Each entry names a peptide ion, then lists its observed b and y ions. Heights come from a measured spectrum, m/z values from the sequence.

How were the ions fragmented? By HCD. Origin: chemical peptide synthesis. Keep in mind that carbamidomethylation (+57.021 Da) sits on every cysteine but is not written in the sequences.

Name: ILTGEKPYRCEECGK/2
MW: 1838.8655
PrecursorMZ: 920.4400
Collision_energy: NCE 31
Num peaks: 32
147.113 40 y1
204.134 90 y2
227.175 230 b2
328.223 50 b3
364.165 280 y3
385.245 40 b4
493.208 100 y4
514.287 110 b5
599.753 60 y9++
622.250 20 y5
642.382 70 b6
663.800 270 y10++
674.340 20 b11++
728.321 50 y11++
738.861 80 b12++
756.832 210 y12++
782.281 50 y6
807.356 749 y13++
818.877 150 b13++
847.387 120 b14++
863.898 340 y14++
938.382 70 y7
1058.599 40 b9
1101.445 40 y8
1198.498 999 y9
1326.593 170 y10
1347.673 80 b11
1455.635 40 y11
1476.715 140 b12
1512.657 110 y12
1613.705 200 y13
1693.767 20 b14

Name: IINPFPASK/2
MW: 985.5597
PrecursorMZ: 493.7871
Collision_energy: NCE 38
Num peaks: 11
147.113 40 y1
227.175 160 b2
234.145 190 y2
305.182 70 y3
323.682 50 y6++
341.218 20 b3
402.235 999 y4
549.303 140 y5
646.356 220 y6
760.399 100 y7
873.483 20 y8

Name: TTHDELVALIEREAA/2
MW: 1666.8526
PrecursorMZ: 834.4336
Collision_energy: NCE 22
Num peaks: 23
161.092 60 y2
340.162 120 b3
446.236 180 y4
455.188 90 b4
575.278 270 y5
584.231 190 b5
688.362 280 y6
689.870 130 b12++
697.315 260 b6
733.386 799 y13++
754.391 380 b13++
783.910 90 y14++
789.910 999 b14++
796.384 410 b7
801.446 310 y7
867.421 300 b8
872.484 519 y8
971.552 250 y9
980.505 180 b9
1084.636 150 y10
1093.589 190 b10
1213.679 70 y11
1328.706 180 y12

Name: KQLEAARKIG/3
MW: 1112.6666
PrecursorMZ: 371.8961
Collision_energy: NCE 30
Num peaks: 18
189.123 141 y2
257.161 42 b2
272.682 56 y5++
308.200 366 y6++
317.218 70 y3
370.245 113 b3
372.722 267 y7++
399.235 98 b7++
429.264 605 y8++
463.283 169 b8++
473.319 141 y4
493.293 366 y9++
499.287 84 b4
544.357 436 y5
615.394 957 y6
744.436 999 y7
797.463 197 b7
857.520 141 y8

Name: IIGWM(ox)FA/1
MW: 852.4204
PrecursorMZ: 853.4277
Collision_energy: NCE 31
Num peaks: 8
227.175 430 b2
284.197 360 b3
384.159 999 y3
470.276 260 b4
570.238 160 y4
617.312 370 b5
740.344 230 y6
764.380 160 b6

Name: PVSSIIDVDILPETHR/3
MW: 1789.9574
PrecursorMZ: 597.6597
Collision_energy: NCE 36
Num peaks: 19
175.119 130 y1
197.128 80 b2
284.160 60 b3
312.178 20 y2
320.164 180 y5++
371.193 90 b4
413.226 130 y3
484.277 140 b5
542.268 100 y4
597.361 80 b6
639.321 999 y5
712.388 180 b7
752.405 190 y6
811.456 30 b8
865.489 90 y7
926.483 210 b9
980.516 110 y8
1079.584 30 y9
1194.611 50 y10

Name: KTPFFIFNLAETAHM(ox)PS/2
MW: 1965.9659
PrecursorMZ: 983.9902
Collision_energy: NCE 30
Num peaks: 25
203.103 260 y2
230.150 220 b2
350.138 370 y3
474.271 40 b4
487.197 290 y4
558.234 100 y5
621.340 90 b5
659.282 150 y6
705.377 60 b12++
734.424 150 b6
788.324 140 y7
809.425 799 b14++
859.361 270 y8
869.419 470 y15++
881.492 110 b7
882.943 999 b15++
919.943 60 y16++
972.445 130 y9
1086.488 220 y10
1108.619 90 b9
1233.557 370 y11
1308.699 50 b11
1346.641 140 y12
1480.783 100 b13
1493.709 60 y13

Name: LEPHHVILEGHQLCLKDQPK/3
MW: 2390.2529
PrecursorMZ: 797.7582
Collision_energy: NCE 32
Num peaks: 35
147.113 78 y1
243.134 235 b2
244.166 548 y2
372.224 137 y3
477.246 176 b4
487.251 118 y4
565.305 98 y9++
614.305 137 b5
615.346 157 y5
631.836 118 b11++
633.835 98 y10++
662.346 215 y11++
695.865 235 b12++
713.373 196 b6
726.867 137 y12++
728.430 137 y6
783.409 176 y13++
826.457 196 b7
832.422 59 b14++
839.951 431 y14++
888.461 353 y7
889.485 646 y15++
939.541 78 b8
958.015 999 y16++
1001.545 470 y8
1010.525 59 b17++
1026.544 98 y17++
1068.584 78 b9
1074.555 59 b18++
1075.070 548 y18++
1125.605 98 b10
1129.603 215 y9
1266.662 59 y10
1323.684 98 y11
1565.810 39 y13

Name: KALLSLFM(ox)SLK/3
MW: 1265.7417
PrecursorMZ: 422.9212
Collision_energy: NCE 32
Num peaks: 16
147.113 250 y1
200.139 80 b2
260.197 150 y2
313.223 320 b3
321.170 140 y5++
347.229 370 y3
377.712 30 y6++
426.307 340 b4
494.264 519 y4
504.283 30 b9++
513.340 539 b5
626.424 250 b6
641.333 999 y5
754.417 130 y6
773.492 40 b7
841.449 50 y7

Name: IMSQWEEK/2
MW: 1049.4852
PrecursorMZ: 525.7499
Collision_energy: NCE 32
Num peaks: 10
147.113 50 y1
245.132 150 b2
276.155 90 y2
332.164 20 b3
405.198 70 y3
469.208 20 y7++
591.277 200 y4
719.336 50 y5
806.368 999 y6
937.408 400 y7

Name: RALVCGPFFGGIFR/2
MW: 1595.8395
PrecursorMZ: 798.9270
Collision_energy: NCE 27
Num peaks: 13
175.119 999 y1
440.298 160 b4
581.795 200 b11++
901.471 350 b8
940.504 220 y8
997.525 290 y9
1048.540 280 b9
1105.561 190 b10
1157.556 310 y10
1162.583 350 b11
1275.667 340 b12
1422.735 599 b13
1440.746 390 y13

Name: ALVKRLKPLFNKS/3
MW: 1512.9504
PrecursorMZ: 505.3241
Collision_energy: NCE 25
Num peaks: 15
106.050 244 y1
185.128 290 b2
234.145 139 y2
353.200 441 y6++
405.290 999 b7++
495.256 116 y4
510.358 151 b9++
583.892 151 b10++
615.888 279 y10++
640.914 720 b11++
665.422 732 y11++
704.961 314 b12++
705.393 383 y6
721.964 70 y12++
809.572 232 b7

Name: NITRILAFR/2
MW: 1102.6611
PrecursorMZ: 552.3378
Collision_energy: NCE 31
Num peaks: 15
175.119 999 y1
228.134 376 b2
322.187 87 y2
329.182 29 b3
388.250 29 y6++
391.748 29 b7++
393.224 217 y3
438.774 188 y7++
485.283 203 b4
506.309 290 y4
598.367 43 b5
619.393 420 y5
711.451 290 b6
782.488 608 b7
929.557 782 b8